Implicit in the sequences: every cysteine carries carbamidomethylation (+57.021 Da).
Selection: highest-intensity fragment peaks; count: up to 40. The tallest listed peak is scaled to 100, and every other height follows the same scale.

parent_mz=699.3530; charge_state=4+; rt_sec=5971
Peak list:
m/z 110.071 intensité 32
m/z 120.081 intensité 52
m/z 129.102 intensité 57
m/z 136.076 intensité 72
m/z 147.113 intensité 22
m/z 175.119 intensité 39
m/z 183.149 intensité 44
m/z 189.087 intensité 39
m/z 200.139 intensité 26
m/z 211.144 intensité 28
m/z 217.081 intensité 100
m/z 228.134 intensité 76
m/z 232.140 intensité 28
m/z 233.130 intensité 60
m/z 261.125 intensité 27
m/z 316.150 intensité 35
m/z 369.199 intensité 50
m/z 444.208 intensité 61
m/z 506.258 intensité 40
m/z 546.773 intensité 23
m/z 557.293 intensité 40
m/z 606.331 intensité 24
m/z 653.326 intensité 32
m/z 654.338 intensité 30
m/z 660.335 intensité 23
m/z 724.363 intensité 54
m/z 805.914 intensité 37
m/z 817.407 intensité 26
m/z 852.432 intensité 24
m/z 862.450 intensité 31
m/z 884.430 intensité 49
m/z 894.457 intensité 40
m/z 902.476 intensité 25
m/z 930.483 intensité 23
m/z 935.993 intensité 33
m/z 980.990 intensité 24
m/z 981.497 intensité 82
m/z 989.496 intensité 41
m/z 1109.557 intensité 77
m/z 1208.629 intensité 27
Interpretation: SEVQIPYPLSETNQVQSGIAFHHGR, 0.99
Calculated monoisotopic mass: 2793.3834 Da
Matched intensity: 79%
Cleavages seen: 15 of 24
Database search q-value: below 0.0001
Protein match: Squalene monooxygenase (Sqle, P52019)
Location: 202-226
Species: Mus musculus
Explained peaks:
110.071 imm(H)
120.081 imm(F)
136.076 imm(Y)
175.119 y1
183.149 IP-28 internal
189.087 a2
200.139 VQ-28 internal
211.144 IP internal
217.081 b2
228.134 VQ internal
232.140 y2
233.130 PY-28 internal
261.125 PY internal
316.150 b3
369.199 y3
444.208 b4
506.258 y4
546.773 y10-17^2
557.293 b5
653.326 y5
660.335 y12-17^2
724.363 y6
817.407 b7
884.430 y16^2
980.990 y18-17^2
981.497 y9
989.496 y18^2
1109.557 y10
1208.629 y11

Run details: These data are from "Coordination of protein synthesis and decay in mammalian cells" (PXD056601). Species of origin: Mus musculus. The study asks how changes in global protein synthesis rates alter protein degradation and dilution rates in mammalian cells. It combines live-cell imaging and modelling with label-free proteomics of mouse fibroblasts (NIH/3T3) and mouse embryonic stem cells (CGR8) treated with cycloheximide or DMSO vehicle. Digested with trypsin. Run on Orbitrap Exploris 480, fragmented with HCD.